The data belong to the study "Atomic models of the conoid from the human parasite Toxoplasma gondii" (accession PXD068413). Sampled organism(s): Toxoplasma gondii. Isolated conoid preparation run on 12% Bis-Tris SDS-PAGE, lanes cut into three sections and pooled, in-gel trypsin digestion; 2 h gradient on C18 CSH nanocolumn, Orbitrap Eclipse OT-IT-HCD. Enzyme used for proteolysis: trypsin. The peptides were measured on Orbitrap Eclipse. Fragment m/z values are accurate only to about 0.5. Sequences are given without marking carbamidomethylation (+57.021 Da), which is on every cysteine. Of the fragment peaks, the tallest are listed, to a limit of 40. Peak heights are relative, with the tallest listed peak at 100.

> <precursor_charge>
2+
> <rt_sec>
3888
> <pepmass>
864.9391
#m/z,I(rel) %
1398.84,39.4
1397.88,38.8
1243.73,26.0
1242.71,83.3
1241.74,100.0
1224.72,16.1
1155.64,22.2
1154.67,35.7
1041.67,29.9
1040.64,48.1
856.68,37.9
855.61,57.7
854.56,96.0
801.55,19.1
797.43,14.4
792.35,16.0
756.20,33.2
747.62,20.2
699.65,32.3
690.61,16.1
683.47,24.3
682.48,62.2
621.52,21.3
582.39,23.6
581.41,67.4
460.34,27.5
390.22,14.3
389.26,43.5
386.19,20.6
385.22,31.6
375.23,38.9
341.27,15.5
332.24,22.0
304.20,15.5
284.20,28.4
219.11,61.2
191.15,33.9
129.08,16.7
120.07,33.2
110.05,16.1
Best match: FAIGVSNWGDTPVTHK
Certainty: near certain, 99%
Mods: none; Precursor mass error: +0.3 ppm; Matched intensity: 83%; Cleavages seen: 12 of 15; Source protein: Alpha-galactosidase (TGME49_254880, S8FD94); Residues: 419-434; Taxon: Toxoplasma gondii; Precursor neutral mass: 1727.864 Da; Order not shown by the fragments: F1-A2, P12-V13, H15-K16
Assignments: 110.05 (H immonium), 191.15 (a2), 219.11 (b2), 284.20 (y2), 304.20 (a3), 332.24 (b3), 385.22 (y3), 389.26 (b4), 390.22 (b4+i), 460.34 (a5), 581.41 (y5), 582.39 (y5+i), 621.52 (y11^2), 682.48 (y6), 683.47 (y6+i), 690.61 (y13-18^2), 699.65 (y13^2), 756.20 (y14^2), 797.43 (y7), 854.56 (y8), 855.61 (y8+i), 1040.64 (y9), 1041.67 (y9+i), 1154.67 (y10), 1155.64 (y10+i), 1224.72 (y11-17), 1241.74 (y11), 1242.71 (y11+i), 1397.88 (y13), 1398.84 (y13+i)